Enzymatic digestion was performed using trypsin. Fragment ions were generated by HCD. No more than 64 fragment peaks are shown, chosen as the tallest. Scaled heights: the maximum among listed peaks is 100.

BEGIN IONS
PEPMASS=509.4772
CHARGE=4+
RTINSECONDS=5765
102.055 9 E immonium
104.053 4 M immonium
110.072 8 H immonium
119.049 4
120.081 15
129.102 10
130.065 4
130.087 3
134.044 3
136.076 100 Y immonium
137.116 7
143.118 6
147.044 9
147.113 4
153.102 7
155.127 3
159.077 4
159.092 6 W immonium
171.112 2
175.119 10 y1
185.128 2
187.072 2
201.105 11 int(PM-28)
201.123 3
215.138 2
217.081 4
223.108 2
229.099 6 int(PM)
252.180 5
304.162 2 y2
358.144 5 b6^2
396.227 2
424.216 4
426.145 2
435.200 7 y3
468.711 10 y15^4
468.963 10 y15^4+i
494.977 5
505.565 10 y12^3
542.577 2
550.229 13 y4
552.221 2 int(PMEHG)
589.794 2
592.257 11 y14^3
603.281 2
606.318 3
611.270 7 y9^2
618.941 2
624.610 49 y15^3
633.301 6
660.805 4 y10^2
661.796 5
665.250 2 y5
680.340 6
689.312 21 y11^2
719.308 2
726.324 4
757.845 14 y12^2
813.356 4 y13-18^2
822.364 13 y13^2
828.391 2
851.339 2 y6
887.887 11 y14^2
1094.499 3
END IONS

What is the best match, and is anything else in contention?
YPMEHGVVRDWN(+0.98)DMER
Estimated confidence: 0.99